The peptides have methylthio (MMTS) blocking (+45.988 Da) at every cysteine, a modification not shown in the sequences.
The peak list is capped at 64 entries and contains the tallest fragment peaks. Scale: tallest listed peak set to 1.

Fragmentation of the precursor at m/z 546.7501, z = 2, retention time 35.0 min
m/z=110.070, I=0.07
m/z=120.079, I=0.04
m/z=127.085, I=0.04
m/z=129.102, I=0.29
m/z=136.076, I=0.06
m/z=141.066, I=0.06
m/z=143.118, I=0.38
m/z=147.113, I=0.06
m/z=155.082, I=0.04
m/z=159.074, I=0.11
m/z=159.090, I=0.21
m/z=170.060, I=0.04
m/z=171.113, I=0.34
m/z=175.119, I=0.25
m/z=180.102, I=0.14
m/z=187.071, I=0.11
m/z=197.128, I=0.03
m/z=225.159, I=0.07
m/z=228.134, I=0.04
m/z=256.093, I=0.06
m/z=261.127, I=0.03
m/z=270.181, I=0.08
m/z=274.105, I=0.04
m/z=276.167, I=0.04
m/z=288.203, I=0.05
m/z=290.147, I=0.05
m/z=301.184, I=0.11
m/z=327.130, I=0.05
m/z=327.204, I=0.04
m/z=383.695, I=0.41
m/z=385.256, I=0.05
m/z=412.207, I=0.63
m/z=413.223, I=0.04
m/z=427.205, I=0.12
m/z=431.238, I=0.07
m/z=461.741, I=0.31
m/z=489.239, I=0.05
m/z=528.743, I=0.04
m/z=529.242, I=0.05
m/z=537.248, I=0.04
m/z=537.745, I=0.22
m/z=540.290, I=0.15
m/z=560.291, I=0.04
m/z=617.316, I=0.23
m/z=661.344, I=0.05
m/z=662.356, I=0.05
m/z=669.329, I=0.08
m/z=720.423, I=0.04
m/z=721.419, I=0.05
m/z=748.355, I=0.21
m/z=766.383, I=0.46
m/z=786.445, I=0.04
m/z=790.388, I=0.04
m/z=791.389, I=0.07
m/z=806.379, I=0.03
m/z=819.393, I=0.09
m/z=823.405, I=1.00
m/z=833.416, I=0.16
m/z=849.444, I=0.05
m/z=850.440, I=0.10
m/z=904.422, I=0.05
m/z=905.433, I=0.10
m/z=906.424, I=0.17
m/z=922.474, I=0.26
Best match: GESAMWQQR [confident]
Mods: none; Elemental formula: C45H69N15O15S; Precursor error: +3.5 ppm; Protein's organism: Rattus norvegicus; Precursor neutral mass: 1091.486 Da; Order taken from the database: G1-E2
Peak assignments: a2 159.074, W immonium 159.090, y1 175.119, b2 187.071, b3-H2O 256.093, b3 274.105, b4-H2O 327.130, y3-H2O 413.223, y3 431.238, parent-H2O^2 537.745, y4 617.316, y5 748.355, y6 819.393, y7 906.424

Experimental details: Source organism: Rattus norvegicus. Conditions of this sample: strain: BXH6 recombinant inbred; material: liver; genotype: Tuft1 nonsense mutant. Cleavage enzyme: trypsin. Instrument and fragmentation method: Orbitrap Exploris 480, HCD.